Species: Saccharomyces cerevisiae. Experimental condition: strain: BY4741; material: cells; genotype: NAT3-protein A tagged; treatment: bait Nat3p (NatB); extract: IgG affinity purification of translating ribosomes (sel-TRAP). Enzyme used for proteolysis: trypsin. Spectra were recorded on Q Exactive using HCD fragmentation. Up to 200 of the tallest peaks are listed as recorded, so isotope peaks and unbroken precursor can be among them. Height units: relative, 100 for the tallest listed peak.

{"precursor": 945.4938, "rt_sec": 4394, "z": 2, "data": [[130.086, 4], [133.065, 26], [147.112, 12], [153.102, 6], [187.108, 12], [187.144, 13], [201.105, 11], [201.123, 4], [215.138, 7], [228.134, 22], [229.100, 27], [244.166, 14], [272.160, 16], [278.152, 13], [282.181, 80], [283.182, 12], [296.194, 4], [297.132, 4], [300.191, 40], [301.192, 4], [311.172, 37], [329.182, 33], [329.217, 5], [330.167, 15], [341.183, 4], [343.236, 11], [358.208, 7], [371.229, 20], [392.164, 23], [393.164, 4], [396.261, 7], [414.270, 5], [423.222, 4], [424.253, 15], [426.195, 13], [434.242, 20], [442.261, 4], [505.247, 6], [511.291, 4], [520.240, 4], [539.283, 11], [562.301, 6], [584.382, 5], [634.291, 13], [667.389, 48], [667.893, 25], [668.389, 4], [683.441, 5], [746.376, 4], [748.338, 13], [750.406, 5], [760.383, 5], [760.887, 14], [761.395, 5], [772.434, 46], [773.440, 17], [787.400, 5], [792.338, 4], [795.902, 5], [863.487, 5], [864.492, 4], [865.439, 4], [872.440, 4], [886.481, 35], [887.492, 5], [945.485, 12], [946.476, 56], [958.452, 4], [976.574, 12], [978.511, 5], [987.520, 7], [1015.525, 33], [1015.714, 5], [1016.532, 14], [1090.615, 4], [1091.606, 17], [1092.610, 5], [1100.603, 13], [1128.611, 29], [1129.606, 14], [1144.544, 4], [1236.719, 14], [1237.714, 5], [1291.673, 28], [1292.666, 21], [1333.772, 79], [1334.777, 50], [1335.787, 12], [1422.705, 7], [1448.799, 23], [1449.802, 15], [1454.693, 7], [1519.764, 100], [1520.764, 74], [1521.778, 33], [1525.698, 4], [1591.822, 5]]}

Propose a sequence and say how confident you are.
VSLAPMYLENPLQGVMK [0.99]

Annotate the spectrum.
y1 147.112
y2 278.152
y4 434.242
y5 562.301
y7 772.434
y8 886.481
y9 1015.525
y10 1128.611
y11 1291.673
y12 1422.705
y13 1519.764
y13²⁺ 760.383
y14²⁺ 795.902
b2 187.108
b3 300.191
b4 371.229
y1-NH3 130.086
y14-NH3²⁺ 787.400
b3-H2O 282.181
a4 343.236
int PM-CO 201.105
int SL 201.123
int PM 229.100
int SLA 272.160
int PMY 392.164
int PMYL 505.247
int YLEN 520.240
int PMYLE 634.291
b3-H2O isotope 283.182
b3 isotope 301.192
int PMY isotope 393.164
y7 isotope 773.440
y8 isotope 887.492
y9 isotope 1016.532
y10 isotope 1129.606
y11 isotope 1292.666
y13 isotope 1520.764
y13 2nd isotope 1521.778

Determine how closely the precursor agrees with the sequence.
The theoretical value, m/z 945.4968, yields a relative error of -3.2 ppm.

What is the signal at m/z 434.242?
m/z 434.242 corresponds to y4, i.e. the last 4 residues (GVMK), charge 1+.